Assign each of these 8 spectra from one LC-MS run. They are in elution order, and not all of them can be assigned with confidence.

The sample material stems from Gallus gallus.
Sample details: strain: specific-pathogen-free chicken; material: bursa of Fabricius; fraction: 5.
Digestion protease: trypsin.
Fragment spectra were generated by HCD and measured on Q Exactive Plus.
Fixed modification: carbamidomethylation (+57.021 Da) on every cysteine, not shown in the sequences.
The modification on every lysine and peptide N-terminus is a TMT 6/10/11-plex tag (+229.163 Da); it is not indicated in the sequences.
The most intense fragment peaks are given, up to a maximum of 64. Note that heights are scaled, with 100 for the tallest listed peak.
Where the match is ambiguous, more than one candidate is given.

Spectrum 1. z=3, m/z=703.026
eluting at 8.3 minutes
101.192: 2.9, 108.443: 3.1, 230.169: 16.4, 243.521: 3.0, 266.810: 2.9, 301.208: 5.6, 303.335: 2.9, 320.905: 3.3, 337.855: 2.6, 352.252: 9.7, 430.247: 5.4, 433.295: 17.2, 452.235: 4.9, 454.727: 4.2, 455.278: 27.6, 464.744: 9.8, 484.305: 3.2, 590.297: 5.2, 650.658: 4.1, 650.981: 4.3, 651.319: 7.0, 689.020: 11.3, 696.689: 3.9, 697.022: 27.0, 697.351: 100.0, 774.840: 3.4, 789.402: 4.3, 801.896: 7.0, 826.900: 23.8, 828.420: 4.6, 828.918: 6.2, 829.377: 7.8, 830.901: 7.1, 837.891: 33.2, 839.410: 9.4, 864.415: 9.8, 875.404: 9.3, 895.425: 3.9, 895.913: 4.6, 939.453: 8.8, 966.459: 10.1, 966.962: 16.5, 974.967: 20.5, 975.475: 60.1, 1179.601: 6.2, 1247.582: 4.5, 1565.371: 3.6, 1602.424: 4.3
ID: AEGGGGGGRPGAQAAGGDGK plus a sodium ion in place of a proton (+21.982 Da), site not determined [outside chance]
Annotated peaks: y2 at 433.295, y11 at 1179.601, y11 2+ at 590.297, y18 2+ at 839.410, b1 at 301.208, b2 at 430.247, b9 2+ at 464.744, b18 2+ at 837.891, y17-H2O 2+ at 801.896, y18-NH3 2+ at 830.901, y19-NH3 2+ at 895.425, b18-NH3 2+ at 829.377, p-H2O 3+ at 697.022, p-NH3 3+ at 697.351, cleaved tag at 230.169

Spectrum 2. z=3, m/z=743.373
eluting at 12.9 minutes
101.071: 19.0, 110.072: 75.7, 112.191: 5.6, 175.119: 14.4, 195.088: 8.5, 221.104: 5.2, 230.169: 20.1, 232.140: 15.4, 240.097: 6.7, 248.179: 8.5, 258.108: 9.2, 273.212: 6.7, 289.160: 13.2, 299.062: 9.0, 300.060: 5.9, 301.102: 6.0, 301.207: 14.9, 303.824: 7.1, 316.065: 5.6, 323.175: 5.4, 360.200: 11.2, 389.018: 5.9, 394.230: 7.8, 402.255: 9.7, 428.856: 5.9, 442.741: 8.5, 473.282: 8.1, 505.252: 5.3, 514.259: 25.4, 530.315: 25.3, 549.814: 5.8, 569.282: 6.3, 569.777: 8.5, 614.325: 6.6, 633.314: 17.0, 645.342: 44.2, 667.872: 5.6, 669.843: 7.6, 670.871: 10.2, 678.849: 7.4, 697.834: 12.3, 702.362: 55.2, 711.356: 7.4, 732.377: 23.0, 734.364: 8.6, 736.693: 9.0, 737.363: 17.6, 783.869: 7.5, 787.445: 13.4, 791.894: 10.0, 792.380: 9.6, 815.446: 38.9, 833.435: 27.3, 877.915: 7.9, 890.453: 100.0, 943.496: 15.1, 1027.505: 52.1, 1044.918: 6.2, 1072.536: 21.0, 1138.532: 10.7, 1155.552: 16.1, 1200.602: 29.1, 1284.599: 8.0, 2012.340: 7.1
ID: ATQN[Deamidated]GIQEQHGTVCIQGR via the M+1 peak [probable]
Annotated peaks: y1 at 175.119, y2 at 232.140, y3 at 360.200, y4 at 473.282, y5 at 633.314, y6 at 732.377, y7 at 833.435, y8 at 890.453, y9 at 1027.505, y9 2+ at 514.259, y10 at 1155.552, y11 at 1284.599, y14 2+ at 791.894, b1 at 301.207, b2 at 402.255, b3 at 530.315, b4 at 645.342, b5 at 702.362, b6 at 815.446, b7 at 943.496, b8 at 1072.536, b9 at 1200.602, b11 2+ at 697.834, b14 2+ at 877.915, y9-H2O 2+ at 505.252, y10-NH3 at 1138.532, y10-H2O 2+ at 569.282, y10-NH3 2+ at 569.777, a1 at 273.212, a6 at 787.445, p-NH3 3+ at 737.363, int HG at 195.088, int QE-H2O at 240.097, int QE at 258.108, Imm-Q at 101.071, Imm-H at 110.072, cleaved tag at 230.169

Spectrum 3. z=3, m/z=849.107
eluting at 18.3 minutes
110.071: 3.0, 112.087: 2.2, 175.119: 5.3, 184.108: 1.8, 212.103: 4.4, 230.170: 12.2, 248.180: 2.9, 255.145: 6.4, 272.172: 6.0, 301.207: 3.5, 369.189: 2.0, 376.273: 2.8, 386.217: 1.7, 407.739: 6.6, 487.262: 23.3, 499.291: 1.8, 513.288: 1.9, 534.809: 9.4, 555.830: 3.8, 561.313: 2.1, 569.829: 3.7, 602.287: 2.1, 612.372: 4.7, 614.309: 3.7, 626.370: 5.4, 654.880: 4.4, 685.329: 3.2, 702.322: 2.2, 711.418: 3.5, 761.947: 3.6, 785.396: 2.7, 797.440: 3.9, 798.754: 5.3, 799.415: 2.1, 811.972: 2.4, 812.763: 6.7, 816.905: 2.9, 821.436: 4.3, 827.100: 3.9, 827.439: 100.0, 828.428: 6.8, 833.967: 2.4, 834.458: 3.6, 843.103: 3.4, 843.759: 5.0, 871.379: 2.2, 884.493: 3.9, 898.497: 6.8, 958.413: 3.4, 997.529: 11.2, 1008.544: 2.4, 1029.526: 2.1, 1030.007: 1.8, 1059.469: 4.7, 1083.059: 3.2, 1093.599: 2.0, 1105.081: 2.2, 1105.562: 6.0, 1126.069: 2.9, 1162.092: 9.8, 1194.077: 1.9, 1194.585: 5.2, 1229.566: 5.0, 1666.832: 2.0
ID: AQTQRPNLIGLTSGEM[Oxidation]DTNPR via the M+1 peak [secure]
Annotated peaks: y1 at 175.119, y2 at 272.172, y3 at 386.217, y4 at 487.262, y5 at 602.287, b1 at 301.207, b5 2+ at 407.739, b7 2+ at 513.288, b8 2+ at 569.829, b9 2+ at 626.370, b10 2+ at 654.880, b11 2+ at 711.418, b12 2+ at 761.947, b14 2+ at 833.967, b15 2+ at 898.497, b17 2+ at 1029.526, y2-NH3 at 255.145, y3-NH3 at 369.189, y6-CH4SO at 685.329, y10-CH4SO at 1059.469, y12-CH4SO at 1229.566, y16-CH4SO at 1666.832, b5-NH3 at 797.440, b7-NH3 at 1008.544, b8-NH3 2+ at 561.313, p-CH4SO 3+ at 827.439, p-NH3 3+ at 843.103, Imm-R-NH3 at 112.087, cleaved tag at 230.170

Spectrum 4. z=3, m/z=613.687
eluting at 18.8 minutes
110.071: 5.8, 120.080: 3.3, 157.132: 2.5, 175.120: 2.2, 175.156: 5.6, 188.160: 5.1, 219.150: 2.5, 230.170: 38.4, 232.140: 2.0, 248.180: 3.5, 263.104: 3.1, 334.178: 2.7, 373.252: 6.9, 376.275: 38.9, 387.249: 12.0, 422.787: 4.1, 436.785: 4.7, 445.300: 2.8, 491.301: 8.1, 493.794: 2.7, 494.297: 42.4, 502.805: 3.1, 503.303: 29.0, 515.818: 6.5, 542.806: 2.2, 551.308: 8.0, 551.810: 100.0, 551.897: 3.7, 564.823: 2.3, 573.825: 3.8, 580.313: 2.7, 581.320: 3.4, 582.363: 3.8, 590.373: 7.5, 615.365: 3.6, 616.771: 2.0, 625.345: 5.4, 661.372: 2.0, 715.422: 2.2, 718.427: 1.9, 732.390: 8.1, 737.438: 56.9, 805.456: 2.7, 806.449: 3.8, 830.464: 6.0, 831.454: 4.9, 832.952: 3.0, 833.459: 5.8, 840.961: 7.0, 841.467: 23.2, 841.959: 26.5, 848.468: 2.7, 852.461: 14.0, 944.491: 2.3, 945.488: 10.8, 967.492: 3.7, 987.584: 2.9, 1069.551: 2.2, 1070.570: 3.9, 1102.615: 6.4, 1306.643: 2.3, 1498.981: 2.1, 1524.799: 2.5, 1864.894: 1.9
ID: GKEVDN[Deamidated]FVDK [secure]
Annotated peaks: y1 at 376.275, y2 at 491.301, y3 at 590.373, y4 at 737.438, y5 at 852.461, y6 at 967.492, b3 2+ at 387.249, b4 2+ at 436.785, b5 at 987.584, b5 2+ at 494.297, b6 at 1102.615, b6 2+ at 551.810, b7 2+ at 625.345, b9 2+ at 732.390, b6-H2O 2+ at 542.806, int N[Deamidated]F at 263.104, Imm-F at 120.080, cleaved tag at 230.170

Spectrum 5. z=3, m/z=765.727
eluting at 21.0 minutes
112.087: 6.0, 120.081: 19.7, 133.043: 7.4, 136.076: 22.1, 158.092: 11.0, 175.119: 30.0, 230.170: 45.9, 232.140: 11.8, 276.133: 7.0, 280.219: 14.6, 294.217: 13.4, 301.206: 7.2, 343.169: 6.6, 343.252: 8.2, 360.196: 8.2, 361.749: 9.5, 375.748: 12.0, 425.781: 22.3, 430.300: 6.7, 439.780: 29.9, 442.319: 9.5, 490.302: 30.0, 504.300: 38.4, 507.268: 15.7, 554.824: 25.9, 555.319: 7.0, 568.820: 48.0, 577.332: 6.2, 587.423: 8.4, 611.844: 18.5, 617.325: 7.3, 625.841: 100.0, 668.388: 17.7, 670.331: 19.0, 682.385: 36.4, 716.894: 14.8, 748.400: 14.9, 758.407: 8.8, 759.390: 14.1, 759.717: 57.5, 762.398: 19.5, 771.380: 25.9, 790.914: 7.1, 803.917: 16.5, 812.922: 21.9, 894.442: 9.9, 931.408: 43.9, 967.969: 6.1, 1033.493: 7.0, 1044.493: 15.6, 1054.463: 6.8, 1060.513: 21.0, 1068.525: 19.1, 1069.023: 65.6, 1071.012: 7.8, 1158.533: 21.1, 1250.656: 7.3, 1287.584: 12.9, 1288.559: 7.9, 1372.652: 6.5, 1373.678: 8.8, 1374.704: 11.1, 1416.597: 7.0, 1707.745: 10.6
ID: KYQEENLCTYFQGR via the M+1 peak [secure]
Annotated peaks: y1 at 175.119, y2 at 232.140, y3 at 360.196, y4 at 507.268, y5 at 670.331, y6 at 771.380, y7 at 931.408, y8 at 1044.493, y9 at 1158.533, y10 at 1287.584, y13 at 1707.745, b1 at 587.423, b1 2+ at 294.217, b2 2+ at 375.748, b3 2+ at 439.780, b4 2+ at 504.300, b5 2+ at 568.820, b6 2+ at 625.841, b7 2+ at 682.385, b8 2+ at 762.398, b9 2+ at 812.922, b10 2+ at 894.442, b13 2+ at 1060.513, y1-NH3 at 158.092, y3-NH3 at 343.169, b6-NH3 2+ at 617.325, b9-H2O 2+ at 803.917, p-H2O 3+ at 759.390, p-NH3 3+ at 759.717, int FQ at 276.133, Imm-R-NH3 at 112.087, Imm-F at 120.081, Imm-C(cam) at 133.043, Imm-Y at 136.076, cleaved tag at 230.170

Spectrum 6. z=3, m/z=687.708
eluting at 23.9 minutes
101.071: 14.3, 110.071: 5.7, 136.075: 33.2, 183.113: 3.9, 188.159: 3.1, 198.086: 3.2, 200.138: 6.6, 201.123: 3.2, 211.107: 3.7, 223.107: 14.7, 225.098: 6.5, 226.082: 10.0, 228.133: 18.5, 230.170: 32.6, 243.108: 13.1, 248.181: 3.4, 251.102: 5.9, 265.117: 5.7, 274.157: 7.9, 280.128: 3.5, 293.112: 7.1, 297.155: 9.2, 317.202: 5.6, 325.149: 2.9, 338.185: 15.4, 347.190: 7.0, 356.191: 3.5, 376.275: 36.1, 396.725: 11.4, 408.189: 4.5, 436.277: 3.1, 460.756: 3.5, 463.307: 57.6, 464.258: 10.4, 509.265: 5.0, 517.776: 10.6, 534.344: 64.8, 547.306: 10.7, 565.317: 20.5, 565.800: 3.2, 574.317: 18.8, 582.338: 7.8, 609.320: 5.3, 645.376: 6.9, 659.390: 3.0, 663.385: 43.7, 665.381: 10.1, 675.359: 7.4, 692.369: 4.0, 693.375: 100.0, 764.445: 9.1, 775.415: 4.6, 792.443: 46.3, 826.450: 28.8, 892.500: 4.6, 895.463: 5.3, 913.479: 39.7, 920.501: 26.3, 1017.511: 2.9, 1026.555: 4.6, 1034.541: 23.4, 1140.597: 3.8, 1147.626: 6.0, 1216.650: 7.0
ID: SFTQVQNLSYEASK via the M+1 peak [secure]
Annotated peaks: y1 at 376.275, y2 at 463.307, y3 at 534.344, y4 at 663.385, y5 at 826.450, y6 at 913.479, y7 at 1026.555, y8 at 1140.597, b1 at 317.202, b3 at 565.317, b4 at 693.375, b5 at 792.443, b6 at 920.501, b7 at 1034.541, b8 at 1147.626, y4-H2O at 645.376, y6-H2O at 895.463, b3-H2O at 547.306, b4-H2O at 675.359, b5-NH3 at 775.415, b7-NH3 at 1017.511, b9-H2O at 1216.650, a2 at 436.277, a4 at 665.381, a5 at 764.445, int LS-H2O at 183.113, int QV-CO at 200.138, int LS at 201.123, int SY-CO at 223.107, int QV at 228.133, int QN at 243.108, int SY at 251.102, int YE-CO at 265.117, int YE at 293.112, int QVQ at 356.191, Imm-Q at 101.071, Imm-Y at 136.075, cleaved tag at 230.170

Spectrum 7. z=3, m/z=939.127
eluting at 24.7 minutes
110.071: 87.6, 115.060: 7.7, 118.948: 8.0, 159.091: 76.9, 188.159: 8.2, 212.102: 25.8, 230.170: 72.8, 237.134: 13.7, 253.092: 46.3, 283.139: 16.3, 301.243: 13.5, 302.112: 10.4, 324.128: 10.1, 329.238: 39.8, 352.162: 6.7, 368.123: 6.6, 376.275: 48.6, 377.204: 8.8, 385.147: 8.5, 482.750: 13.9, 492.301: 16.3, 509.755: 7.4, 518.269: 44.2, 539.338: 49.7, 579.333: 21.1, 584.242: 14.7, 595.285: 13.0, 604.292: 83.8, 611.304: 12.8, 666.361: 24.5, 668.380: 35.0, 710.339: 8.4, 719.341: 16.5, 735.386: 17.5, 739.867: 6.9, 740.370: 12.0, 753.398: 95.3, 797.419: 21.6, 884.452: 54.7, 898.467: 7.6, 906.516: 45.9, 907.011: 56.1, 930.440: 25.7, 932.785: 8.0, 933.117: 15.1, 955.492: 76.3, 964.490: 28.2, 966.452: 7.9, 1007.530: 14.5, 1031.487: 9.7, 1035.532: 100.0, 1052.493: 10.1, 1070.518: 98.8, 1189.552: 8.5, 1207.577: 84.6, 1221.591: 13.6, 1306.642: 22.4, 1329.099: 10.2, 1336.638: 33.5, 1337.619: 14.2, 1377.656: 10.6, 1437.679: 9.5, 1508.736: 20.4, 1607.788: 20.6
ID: VYSSSPNAWDTAVHDASEEYK via the M+1 peak [secure]
Annotated peaks: y1 at 376.275, y2 at 539.338, y3 at 668.380, y4 at 797.419, y5 at 884.452, y6 at 955.492, y7 at 1070.518, y8 at 1207.577, y8 2+ at 604.292, y9 at 1306.642, y11 2+ at 739.867, y16 2+ at 1031.487, b1 at 329.238, b2 at 492.301, b3 at 579.333, b4 at 666.361, b5 at 753.398, b7 at 964.490, b8 at 1035.532, b10 at 1336.638, b11 at 1437.679, b13 at 1607.788, b15 2+ at 930.440, y8-H2O 2+ at 595.285, b5-H2O at 735.386, a1 at 301.243, a8 at 1007.530, p-H2O 3+ at 932.785, p-NH3 3+ at 933.117, int PN at 212.102, int VH at 237.134, int HD at 253.092, int PNA at 283.139, int WD at 302.112, int HDA at 324.128, int VHD at 352.162, int PNAWD at 584.242, Imm-H at 110.071, Imm-W at 159.091, cleaved tag at 230.170, y11 2+ isotope at 740.370

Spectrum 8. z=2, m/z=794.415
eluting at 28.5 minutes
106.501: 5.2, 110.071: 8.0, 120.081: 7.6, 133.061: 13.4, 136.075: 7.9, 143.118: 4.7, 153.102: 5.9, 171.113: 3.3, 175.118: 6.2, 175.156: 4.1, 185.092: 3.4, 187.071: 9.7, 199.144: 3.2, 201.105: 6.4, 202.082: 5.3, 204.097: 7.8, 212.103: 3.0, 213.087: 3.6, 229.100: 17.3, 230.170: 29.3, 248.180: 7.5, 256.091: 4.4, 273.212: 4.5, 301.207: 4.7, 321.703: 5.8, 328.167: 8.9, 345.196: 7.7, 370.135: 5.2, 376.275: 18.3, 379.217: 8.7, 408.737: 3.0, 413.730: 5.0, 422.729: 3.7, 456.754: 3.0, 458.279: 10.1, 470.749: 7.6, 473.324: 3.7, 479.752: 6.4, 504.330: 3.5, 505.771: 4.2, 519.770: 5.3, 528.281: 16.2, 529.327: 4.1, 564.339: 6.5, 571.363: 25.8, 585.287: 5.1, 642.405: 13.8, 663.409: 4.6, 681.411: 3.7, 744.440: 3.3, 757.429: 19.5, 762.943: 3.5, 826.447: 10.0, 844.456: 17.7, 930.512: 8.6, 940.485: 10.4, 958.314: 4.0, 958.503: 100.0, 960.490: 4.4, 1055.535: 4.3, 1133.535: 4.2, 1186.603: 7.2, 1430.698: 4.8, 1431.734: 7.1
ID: DLIADSNPMVVAN [secure]
Annotated peaks: y1 at 133.061, y2 at 204.097, b1 at 345.196, b2 at 458.279, b3 at 571.363, b4 at 642.405, b5 at 757.429, b6 at 844.456, b7 at 958.503, b9 at 1186.603, y2-NH3 at 187.071, b6-H2O at 826.447, b7-H2O at 940.485, a7 at 930.512, int VA-CO at 143.118, int VA at 171.113, int VV at 199.144, int PM-CO at 201.105, int SN at 202.082, int NP at 212.103, int PM at 229.100, int PMV at 328.167, cleaved tag at 230.170